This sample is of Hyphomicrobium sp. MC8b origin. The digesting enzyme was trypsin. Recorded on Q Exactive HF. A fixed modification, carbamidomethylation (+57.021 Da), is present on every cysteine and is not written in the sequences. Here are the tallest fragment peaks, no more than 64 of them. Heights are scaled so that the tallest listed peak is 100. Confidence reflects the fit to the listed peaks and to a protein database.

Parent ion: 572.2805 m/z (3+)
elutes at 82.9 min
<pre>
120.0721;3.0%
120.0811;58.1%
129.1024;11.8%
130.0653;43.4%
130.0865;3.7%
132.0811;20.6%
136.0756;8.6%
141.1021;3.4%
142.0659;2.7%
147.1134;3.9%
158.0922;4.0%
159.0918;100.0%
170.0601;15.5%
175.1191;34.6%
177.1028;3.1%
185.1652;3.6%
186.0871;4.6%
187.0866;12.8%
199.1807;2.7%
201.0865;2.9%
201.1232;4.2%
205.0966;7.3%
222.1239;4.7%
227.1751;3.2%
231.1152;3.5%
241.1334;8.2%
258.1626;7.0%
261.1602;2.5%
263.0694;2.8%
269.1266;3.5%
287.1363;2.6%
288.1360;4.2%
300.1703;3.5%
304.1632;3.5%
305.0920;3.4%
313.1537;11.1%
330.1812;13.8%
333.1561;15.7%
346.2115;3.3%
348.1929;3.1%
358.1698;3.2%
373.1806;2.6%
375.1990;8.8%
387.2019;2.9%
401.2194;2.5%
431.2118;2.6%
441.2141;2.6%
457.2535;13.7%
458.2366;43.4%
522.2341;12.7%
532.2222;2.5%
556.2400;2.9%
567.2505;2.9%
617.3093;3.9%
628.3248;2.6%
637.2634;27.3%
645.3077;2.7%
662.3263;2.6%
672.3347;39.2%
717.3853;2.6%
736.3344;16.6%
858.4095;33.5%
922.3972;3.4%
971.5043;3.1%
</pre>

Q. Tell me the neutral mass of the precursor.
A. By the relation M = (m/z − 1.00728) × 3, M is 1713.820 Da.

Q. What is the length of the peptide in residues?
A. The peptide has 14 residues.

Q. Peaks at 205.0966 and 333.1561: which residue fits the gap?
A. A difference of 128.0595 is observed; it matches glutamine (Q), residue mass 128.0586.

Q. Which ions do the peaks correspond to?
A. [(120.0811, "imm. F"), (158.0922, "y1-NH3"), (159.0918, "imm. W"), (175.1191, "y1"), (177.1028, "a2"), (186.0871, "internal GQ"), (187.0866, "b2-H2O"), (199.1807, "internal LL-CO"), (201.0865, "internal AE"), (201.1232, "internal SL"), (205.0966, "b2"), (227.1751, "internal LL"), (263.0694, "internal DM[+15.9949]"), (287.1363, "y2-NH3"), (300.1703, "internal LW"), (304.1632, "y2"), (330.1812, "internal FSL-H2O"), (333.1561, "b3"), (348.1929, "internal FSL"), (358.1698, "y3-NH3"), (375.1990, "y3"), (458.2366, "y4-CH4SO"), (522.2341, "y4"), (567.2505, "b5"), (637.2634, "y5"), (662.3263, "b6-H2O"), (672.3347, "y6-CH4SO"), (736.3344, "y6"), (858.4095, "y7-CH4SO"), (922.3972, "y7")]

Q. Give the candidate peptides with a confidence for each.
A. FGQFSLLWVDM[+15.9949]AER (very high, 99%)